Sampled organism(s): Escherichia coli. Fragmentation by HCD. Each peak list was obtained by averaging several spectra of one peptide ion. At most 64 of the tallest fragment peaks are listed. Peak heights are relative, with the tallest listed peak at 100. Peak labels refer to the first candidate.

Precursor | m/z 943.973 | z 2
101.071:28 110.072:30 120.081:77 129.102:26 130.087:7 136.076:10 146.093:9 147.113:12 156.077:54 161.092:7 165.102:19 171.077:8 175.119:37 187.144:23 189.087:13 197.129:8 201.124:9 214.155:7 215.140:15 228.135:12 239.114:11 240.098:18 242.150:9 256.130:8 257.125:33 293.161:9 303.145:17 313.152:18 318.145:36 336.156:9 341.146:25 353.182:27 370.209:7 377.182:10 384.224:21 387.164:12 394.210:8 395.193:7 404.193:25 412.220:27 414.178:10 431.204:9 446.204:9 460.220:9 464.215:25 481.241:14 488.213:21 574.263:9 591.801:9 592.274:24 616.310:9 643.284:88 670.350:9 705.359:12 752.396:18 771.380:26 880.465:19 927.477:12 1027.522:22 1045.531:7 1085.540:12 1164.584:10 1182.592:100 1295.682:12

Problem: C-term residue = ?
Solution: It is histidine (H).

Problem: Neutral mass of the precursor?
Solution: Result 1885.931 Da; calc: (m/z − 1.00728) × 2.

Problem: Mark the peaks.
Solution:
| m/z | ion |
|---|---|
| 101.071 | Imm-Q |
| 110.072 | Imm-H |
| 120.081 | Imm-F |
| 156.077 | y1+ |
| 161.092 | a2+ |
| 171.077 | b2-H2O+ |
| 189.087 | b2+ |
| 214.155 | QL-CO internal |
| 242.150 | QL internal |
| 256.130 | PGT internal |
| 257.125 | QQ internal |
| 303.145 | y2+ |
| 313.152 | PGTG internal |
| 318.145 | b3-H2O+ |
| 336.156 | b3+ |
| 341.146 | PDQ internal |
| 370.209 | QQL internal |
| 377.182 | TFQ internal |
| 404.193 | FQQ internal |
| 412.220 | PGTGV internal |
| 414.178 | y3-NH3+ |
| 431.204 | y3+ |
| 446.204 | b4-H2O+ |
| 464.215 | b4+ |
| 488.213 | PDQF internal |
| 574.263 | b5-H2O+ |
| 591.801 | y11++ |
| 592.274 | b5+ |
| 643.284 | y5+ |
| 705.359 | b6+ |
| 771.380 | y6+ |
| 927.477 | y8+ |
| 1085.540 | y10+ |
| 1164.584 | y11-H2O+ |
| 1182.592 | y11+ |
| 1295.682 | y12+ |

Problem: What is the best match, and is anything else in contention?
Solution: STFQQLPGTGVKPDQFH [99%]

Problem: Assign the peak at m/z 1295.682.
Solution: m/z 1295.682 corresponds to y12+, i.e. the last 12 residues (LPGTGVKPDQFH), charge 1+.

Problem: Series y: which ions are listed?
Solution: y1, y2, y3, y5, y6, y8, y10, y11 and y12.

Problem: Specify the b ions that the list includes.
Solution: b2, b3, b4, b5 and b6.